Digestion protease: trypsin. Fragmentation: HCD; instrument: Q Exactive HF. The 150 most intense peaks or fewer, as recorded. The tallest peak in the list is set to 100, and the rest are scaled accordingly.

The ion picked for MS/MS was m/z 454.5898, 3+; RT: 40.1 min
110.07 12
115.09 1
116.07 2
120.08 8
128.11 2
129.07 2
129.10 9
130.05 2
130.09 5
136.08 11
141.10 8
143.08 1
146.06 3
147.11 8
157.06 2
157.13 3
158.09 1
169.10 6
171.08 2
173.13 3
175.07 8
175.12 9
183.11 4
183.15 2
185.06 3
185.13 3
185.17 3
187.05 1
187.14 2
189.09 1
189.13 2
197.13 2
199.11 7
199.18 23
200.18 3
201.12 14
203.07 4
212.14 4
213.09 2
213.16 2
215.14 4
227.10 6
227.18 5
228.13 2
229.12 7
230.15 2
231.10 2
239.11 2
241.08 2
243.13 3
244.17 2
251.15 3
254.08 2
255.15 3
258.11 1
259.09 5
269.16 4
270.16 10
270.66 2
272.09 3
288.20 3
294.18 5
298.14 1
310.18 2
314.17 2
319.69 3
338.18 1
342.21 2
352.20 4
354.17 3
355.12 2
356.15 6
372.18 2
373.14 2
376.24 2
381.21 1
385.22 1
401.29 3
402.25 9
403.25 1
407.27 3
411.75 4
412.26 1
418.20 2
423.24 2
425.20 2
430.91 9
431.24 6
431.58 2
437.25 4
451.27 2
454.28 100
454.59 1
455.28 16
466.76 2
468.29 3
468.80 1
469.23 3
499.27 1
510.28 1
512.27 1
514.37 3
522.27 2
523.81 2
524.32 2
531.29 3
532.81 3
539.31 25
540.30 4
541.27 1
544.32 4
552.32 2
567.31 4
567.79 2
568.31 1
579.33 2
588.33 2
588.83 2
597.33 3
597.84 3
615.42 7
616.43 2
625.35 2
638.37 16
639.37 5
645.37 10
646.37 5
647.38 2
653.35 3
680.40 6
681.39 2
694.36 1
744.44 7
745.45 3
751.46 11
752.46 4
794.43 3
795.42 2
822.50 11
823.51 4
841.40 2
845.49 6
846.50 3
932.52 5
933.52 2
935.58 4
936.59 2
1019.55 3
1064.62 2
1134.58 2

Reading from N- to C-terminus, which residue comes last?
The residue is arginine (R).

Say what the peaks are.
110.07 (imm. H), 141.10 (a(2)), 158.09 (y(1)-NH3), 169.10 (b(2)), 175.12 (y(1)), 270.16 (y(4)(2+)), 270.66 (y(4)(2+) 13C), 288.20 (y(2)), 298.14 (b(3)), 314.17 (ELA internal), 319.69 (y(5)(2+)), 354.17 (EEL-H2O internal), 356.15 (PEE internal), 372.18 (EEL internal), 376.24 (y(6)(2+)), 385.22 (y(3)-NH3), 402.25 (y(3)), 403.25 (y(3) 13C), 411.75 (y(7)(2+)), 412.26 (y(7)(2+) 13C), 430.91 (y(11)(3+)), 431.24 (y(11)(3+) 13C), 431.58 (y(11)(3+) 13C2), 454.59 (parent(3+)), 468.29 (y(8)(2+)), 468.80 (y(8)(2+) 13C), 469.23 (PEEL internal), 522.27 (y(4)-NH3), 523.81 (y(9)-H2O(2+)), 524.32 (y(9)-H2O(2+) 13C), 532.81 (y(9)(2+)), 539.31 (y(4)), 588.33 (y(10)-H2O(2+)), 588.83 (y(10)-H2O(2+) 13C), 597.33 (y(10)(2+)), 597.84 (y(10)(2+) 13C), 638.37 (y(5)), 639.37 (y(5) 13C), 653.35 (PEELAL internal), 751.46 (y(6)), 752.46 (y(6) 13C), 822.50 (y(7)), 935.58 (y(8)), 936.59 (y(8) 13C), 1064.62 (y(9))

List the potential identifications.
APEELALVHNLR
Match probability: 99%